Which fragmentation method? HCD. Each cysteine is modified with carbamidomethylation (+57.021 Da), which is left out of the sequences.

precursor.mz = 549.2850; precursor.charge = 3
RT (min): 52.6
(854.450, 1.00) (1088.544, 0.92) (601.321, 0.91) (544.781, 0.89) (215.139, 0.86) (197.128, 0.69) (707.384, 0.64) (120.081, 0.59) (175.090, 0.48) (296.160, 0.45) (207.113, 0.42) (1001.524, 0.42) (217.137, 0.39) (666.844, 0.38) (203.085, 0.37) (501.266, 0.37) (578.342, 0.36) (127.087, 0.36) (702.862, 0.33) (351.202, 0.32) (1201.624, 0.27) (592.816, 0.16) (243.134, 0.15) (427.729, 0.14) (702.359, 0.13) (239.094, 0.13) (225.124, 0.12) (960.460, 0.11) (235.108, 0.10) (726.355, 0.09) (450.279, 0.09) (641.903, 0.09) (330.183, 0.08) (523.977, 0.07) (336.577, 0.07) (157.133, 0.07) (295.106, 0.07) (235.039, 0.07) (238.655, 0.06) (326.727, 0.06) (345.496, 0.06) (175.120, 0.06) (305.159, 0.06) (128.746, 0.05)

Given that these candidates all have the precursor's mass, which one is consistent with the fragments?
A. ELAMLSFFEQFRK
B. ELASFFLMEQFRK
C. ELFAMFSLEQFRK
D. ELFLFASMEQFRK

ELAMLSFFEQFRK, option A. For the b and y ions, the match counts are 14 for A, 6 for B, 5 for C and 5 for D.

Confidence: 0.99
Fragment matches: y3 +FRK 450.279; y4 +Q 578.342; y5 +E 707.384; y6 +F 854.450; y6 2+ 427.729; y7 +F 1001.524; y7 2+ 501.266; y8 +S 1088.544; y8 2+ 544.781; y9 +L 1201.624; y9 2+ 601.321; y10 2+ +M 666.844; y11 2+ +A 702.359; b2 +EL 243.134; y9-NH3 2+ 592.816; b2-H2O 225.124; b3-H2O 296.160; a2 215.139; int AM-CO 175.090; int AM 203.085; int SF-CO 207.113; int SF 235.108; immonium F 120.081